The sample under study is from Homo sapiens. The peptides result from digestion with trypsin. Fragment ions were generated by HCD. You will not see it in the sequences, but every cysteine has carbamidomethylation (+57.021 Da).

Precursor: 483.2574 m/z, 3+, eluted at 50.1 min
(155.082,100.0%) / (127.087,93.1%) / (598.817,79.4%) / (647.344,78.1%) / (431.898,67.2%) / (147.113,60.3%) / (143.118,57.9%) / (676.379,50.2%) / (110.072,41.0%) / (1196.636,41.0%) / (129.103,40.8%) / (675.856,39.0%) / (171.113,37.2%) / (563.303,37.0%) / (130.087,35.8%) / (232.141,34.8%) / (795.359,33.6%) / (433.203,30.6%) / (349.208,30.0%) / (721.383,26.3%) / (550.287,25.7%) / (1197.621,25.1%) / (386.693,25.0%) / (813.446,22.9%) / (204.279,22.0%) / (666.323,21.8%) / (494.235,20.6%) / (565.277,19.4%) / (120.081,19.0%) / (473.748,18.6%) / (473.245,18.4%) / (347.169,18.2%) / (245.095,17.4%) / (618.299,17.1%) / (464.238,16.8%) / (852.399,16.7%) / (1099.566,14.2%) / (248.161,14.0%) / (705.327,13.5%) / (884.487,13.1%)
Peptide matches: {"PGPPTNAHIVDTTK": 0.99}
Mass error: +2.5 ppm
Cleavages seen: 11 of 13
Protein match: Titin (TTN, Q8WZ42)
Species: Homo sapiens
Measured neutral mass: 1446.750 Da
Order taken from the database: P4-N6
Interpreted peaks:
147.113: y1
248.161: y2
349.208: y3
464.238: y4
563.303: y5
813.446: y7
884.487: y8
1196.636: y11
598.817: y11²⁺
647.344: y12²⁺
431.898: y12³⁺
675.856: y13²⁺
155.082: b2
386.693: b8²⁺
1099.566: b11
550.287: b11²⁺
129.103: y1-H2O
130.087: y1-NH3
127.087: a2
618.299: int(PPTNAH)
110.072: immonium H